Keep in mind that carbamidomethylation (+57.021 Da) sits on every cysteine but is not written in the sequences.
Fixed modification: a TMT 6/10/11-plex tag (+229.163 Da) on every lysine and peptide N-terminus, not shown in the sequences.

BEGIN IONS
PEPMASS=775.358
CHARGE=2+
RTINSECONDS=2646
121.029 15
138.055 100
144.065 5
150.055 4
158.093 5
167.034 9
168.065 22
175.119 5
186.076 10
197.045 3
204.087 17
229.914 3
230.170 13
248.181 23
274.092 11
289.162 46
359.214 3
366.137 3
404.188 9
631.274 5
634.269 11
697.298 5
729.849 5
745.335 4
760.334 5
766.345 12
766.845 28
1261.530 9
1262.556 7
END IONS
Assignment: ECDRPCVN[Deamidated]GGR [99%]
Mods: deamidation on N8 | Intensity explained: 38% | Bonds covered: 6 of 10 | Source protein: Attractin (ATRN, A0ABI7Y719) | Residues: 89-99 | Order not shown by the fragments: C2-D3, P5-V7
Assignments: {"175.119": "y1", "289.162": "y3", "404.188": "y4", "760.334": "y7", "359.214": "b1", "634.269": "b3", "1261.530": "b8", "631.274": "b8++", "158.093": "y1-NH3", "766.345": "p-H2O++", "766.845": "p-NH3++", "230.170": "intact tag"}

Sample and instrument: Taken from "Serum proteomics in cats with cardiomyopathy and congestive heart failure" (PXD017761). This one is from Felis catus. The study looks for serum protein biomarkers of feline primary cardiomyopathy with congestive heart failure. Serum from cats with cardiomyopathy and congestive heart failure, cats with asymptomatic cardiomyopathy and healthy cats was compared by TMT-based quantitative proteomics. Each run is a TMT sixplex pool of five samples plus a pooled internal standard. Sample conditions: material: serum. Enzyme: trypsin. What were the spectra measured on? Q Exactive.